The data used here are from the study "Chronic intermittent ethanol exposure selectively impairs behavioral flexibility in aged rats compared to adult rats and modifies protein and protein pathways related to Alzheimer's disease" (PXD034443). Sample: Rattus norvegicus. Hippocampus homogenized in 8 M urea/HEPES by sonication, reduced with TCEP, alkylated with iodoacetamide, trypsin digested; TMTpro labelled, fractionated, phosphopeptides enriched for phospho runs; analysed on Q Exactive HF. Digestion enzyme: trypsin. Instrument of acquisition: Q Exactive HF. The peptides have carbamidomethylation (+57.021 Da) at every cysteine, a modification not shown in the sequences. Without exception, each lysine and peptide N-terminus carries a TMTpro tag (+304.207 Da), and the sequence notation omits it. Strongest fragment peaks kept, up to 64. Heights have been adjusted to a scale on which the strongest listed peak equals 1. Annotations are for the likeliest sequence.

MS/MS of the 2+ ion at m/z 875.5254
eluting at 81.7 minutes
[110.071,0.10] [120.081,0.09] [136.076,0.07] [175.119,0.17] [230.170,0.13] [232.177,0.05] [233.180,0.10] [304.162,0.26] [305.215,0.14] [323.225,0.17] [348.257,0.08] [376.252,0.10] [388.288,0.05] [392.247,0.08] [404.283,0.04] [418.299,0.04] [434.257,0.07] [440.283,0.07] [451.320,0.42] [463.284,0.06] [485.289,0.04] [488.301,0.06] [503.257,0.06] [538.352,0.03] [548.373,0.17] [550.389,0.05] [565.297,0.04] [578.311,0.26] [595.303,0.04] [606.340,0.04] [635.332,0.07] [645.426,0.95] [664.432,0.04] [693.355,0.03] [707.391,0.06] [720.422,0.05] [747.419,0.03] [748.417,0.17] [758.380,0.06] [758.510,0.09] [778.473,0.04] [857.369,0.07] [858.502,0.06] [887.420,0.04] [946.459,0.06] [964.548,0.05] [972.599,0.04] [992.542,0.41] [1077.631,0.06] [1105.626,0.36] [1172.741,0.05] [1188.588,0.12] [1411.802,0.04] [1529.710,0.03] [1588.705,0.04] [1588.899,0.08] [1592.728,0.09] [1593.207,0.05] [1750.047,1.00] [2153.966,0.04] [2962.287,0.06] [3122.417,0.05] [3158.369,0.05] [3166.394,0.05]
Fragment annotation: {"y1 +K": 451.320, "y2 +P": 548.373, "y3 +P": 645.426, "y4 +L": 758.510, "y8": 1172.741, "b1 +S": 392.247, "b2 +A": 463.284, "b3 +N[Deamidated]": 578.311, "b4 +G": 635.332, "b5 +L": 748.417, "b7 +LM": 992.542, "b8 +L": 1105.626, "a5": 720.422, "a7": 964.548, "a8": 1077.631, "precursor": 1750.047, "intact tag": 305.215}
Interpretation: SAN[Deamidated]GLLMLPPK
Certainty: 99%
Next best: -
Chemical formula: C67[13C]14H138N14[15N]4O21S
Share of listed intensity explained: 58%
Bonds covered: 9 of 10
From protein: Gephyrin (Gphn, Q03555)
Residues: 737-747
Measured neutral mass: 1749.036 Da